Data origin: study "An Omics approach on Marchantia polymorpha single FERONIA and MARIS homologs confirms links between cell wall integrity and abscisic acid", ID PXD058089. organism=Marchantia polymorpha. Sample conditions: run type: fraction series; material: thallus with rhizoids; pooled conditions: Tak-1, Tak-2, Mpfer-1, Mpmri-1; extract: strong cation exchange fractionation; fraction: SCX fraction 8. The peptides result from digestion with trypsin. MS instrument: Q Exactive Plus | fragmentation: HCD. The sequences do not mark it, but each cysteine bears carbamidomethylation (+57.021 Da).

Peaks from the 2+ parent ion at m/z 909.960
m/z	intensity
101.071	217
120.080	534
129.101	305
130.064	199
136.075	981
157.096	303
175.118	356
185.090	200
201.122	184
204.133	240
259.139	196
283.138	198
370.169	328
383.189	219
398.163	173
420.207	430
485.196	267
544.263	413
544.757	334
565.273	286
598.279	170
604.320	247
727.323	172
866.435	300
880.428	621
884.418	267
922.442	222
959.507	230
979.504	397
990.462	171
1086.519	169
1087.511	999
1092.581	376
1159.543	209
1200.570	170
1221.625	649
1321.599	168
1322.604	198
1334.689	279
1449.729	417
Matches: {"SPGQDIELVFEAISEGK": "firm"}
Mods: none | Theoretical neutral mass: 1817.9047 Da | Share of listed intensity explained: 58% | Measured neutral mass: 1817.905 Da | Residues whose order the peaks leave open: G3-Q4, A12-I13, S14-E15, G16-K17
Annotation: 101.07 (immonium Q); 120.08 (immonium F); 129.10 (y1-H2O); 157.10 (a2); 185.09 (b2); 201.12 (int IS); 204.13 (y2); 283.14 (int PGQ); 370.17 (b4); 398.16 (int PGQD); 420.21 (y4); 485.20 (b5); 598.28 (b6); 604.32 (y6); 727.32 (b7); 866.44 (y16^2); 880.43 (y8); 922.44 (b9-NH3); 979.50 (y9); 1086.52 (b10); 1092.58 (y10); 1221.63 (y11); 1334.69 (y12); 1449.73 (y13)